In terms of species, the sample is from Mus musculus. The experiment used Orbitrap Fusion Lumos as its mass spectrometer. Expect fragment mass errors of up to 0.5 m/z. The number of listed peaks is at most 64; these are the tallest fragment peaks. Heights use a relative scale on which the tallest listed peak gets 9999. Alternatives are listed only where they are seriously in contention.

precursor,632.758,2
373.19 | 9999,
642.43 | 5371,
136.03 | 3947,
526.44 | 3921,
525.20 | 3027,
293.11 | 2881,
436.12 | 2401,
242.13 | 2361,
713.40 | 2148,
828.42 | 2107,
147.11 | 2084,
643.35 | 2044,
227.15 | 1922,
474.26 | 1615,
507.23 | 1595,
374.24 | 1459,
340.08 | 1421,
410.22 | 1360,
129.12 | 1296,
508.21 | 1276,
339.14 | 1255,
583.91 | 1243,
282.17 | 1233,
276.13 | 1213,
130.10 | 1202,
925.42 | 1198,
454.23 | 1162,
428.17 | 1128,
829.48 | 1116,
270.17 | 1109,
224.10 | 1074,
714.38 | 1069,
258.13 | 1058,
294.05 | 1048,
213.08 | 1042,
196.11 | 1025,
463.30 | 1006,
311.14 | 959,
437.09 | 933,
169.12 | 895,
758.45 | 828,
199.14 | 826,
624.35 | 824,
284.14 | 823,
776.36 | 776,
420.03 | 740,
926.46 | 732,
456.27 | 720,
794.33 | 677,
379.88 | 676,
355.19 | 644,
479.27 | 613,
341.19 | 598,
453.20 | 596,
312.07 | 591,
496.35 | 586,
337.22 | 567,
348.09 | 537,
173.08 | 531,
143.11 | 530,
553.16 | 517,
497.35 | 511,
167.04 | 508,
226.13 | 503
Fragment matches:
  147.11 y1
  276.13 y2
  373.19 y3
  474.26 y4
  642.43 y6
  713.40 y7
  828.42 y8
  925.42 y9
  463.30 y9 2+
  173.08 b2
  340.08 b3
  437.09 b4
  129.12 y1-H2O
  258.13 y2-H2O
  355.19 y3-H2O
  456.27 y4-H2O
  526.44 y11-H3PO4 2+
  242.13 b3-H3PO4
  339.14 b4-H3PO4
  525.20 b6-H3PO4
  794.33 b9-H3PO4
  454.23 b5-H3PO4 or y9-H2O 2+
  583.91 p-H3PO4 2+
  374.24 y3 13C
  643.35 y6 13C
  714.38 y7 13C
  829.48 y8 13C
  926.46 y9 13C
Putative peptide: DGS(+79.97)PDAPATPEK
Estimated confidence: almost certain
Modified residues: phosphorylation on S3
Elemental formula: C49H78N13O24P
Monoisotopic mass: 1263.5020 Da
Matched intensity: 58%
Bonds covered: 9 of 11
Source protein: Microtubule-associated protein 2 (Map2, P20357)
Position in protein: 1350-1361
Organism: Mus musculus
Order not fixed by the main ion series: D1-G2, P7-A8